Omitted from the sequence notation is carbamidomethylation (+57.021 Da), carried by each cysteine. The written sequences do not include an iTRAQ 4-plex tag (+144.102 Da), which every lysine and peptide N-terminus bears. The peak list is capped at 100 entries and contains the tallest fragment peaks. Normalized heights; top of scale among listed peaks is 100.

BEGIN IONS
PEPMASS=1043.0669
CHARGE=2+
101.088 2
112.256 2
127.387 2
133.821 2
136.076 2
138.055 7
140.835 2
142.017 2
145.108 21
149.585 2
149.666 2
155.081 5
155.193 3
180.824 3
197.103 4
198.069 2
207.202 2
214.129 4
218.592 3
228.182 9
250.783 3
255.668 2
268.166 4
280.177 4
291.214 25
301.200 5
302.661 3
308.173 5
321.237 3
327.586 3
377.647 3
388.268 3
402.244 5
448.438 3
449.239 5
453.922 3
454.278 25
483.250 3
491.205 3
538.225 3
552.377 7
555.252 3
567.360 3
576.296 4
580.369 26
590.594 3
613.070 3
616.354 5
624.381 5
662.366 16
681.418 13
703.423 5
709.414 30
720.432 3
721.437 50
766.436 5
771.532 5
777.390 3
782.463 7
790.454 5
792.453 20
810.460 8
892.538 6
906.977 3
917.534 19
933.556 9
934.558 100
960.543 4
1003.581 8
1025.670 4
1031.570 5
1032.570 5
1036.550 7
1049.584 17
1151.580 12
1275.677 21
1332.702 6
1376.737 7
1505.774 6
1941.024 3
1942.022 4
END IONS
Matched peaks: y1 +K = 291.214, y2 +Y = 454.278, y3 +I = 567.360, y4 +G = 624.381, y5 +P = 721.437, y7 +GR = 934.558, y8 +N(deam) = 1049.584, y10 +PE = 1275.677, y11 +T = 1376.737, y12 +E = 1505.774, b1 +Y = 308.173, b2 +K = 580.369, b3 +E = 709.414, b4 +T = 810.460, b6 +PE = 1036.550, b7 +N(deam) = 1151.580, b7 2+ = 576.296, y7-NH3 = 917.534, y8-NH3 = 1032.570, b4-H2O = 792.453, a1 = 280.177, a2 = 552.377, a3 = 681.418, a4 = 782.463, int(PG) = 155.081, int(GR) = 214.129, int(PGI) = 268.166, int(KE) = 402.244, int(PEN(deam)GR) = 555.252, imm. Y = 136.076, intact tag = 145.108
Call: YKETPEN(deam)GRPGIYK
Certainty: 0.99
Elemental formula: C86[13C]9H149N22[15N]3O27 | Theoretical neutral mass: 2084.1268 Da | Cleavages seen: 11 of 13 | Observed mass: 2084.119 Da | Order not shown by the fragments: P5-E6, G8-R9

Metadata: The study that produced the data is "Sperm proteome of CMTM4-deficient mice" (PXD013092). The sample was sourced from Mus musculus. Recorded for this sample: material: sperm; itraq mix: Cmtm4 knockout and wild type. Proteolysis: trypsin. Instrument used: Q Exactive.